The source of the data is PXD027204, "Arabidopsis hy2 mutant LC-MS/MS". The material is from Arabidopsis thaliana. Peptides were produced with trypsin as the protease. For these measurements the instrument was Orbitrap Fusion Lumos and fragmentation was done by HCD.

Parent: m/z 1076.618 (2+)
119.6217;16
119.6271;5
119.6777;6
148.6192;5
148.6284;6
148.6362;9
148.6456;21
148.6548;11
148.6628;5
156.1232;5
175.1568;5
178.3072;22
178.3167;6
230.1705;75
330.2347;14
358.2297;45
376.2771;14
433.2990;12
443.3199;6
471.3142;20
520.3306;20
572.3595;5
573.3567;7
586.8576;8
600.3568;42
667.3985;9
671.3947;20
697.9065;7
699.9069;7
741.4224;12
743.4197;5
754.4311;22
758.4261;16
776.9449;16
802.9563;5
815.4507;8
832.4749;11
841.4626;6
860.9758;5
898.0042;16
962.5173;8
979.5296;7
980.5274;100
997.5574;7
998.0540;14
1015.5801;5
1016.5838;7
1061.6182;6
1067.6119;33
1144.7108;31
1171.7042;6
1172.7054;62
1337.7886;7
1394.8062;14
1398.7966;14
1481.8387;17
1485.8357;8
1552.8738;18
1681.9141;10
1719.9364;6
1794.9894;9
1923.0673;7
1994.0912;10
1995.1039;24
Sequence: [TMT6plex]-QLEASGK[TMT6plex]PESFSGK[TMT6plex]
Est. probability: 0.99
Other contenders: none
Modifications: a TMT 6/10/11-plex tag on the N-terminus, a TMT 6/10/11-plex tag on K7 and a TMT 6/10/11-plex tag on K14 | Molecular formula: C87[13C]12H161N20[15N]3O29 | Explained intensity: 76% | Measured neutral mass: 2151.221 Da
Fragment matches:
230.1705	intact tag
330.2347	a1
358.2297	b1
376.2771	y1
433.2990	y2
443.3199	a2
471.3142	b2
520.3306	y3
572.3595	a3
573.3567	internal ASGK[TMT6plex]
586.8576	b7^2
600.3568	b3
667.3985	y4
671.3947	b4
697.9065	y9^2
699.9069	b9^2
741.4224	y10^2
743.4197	b10^2
754.4311	y5
758.4261	b5
776.9449	y11^2
815.4507	b6
841.4626	y12^2
898.0042	y13^2
962.5173	y7-H2O
980.5274	y7
1067.6119	p-H2O^2
1144.7108	a7
1172.7054	b7
1337.7886	y8
1394.8062	y9
1398.7966	b9
1481.8387	y10
1485.8357	b10
1552.8738	y11
1681.9141	y12
1719.9364	b12
1794.9894	y13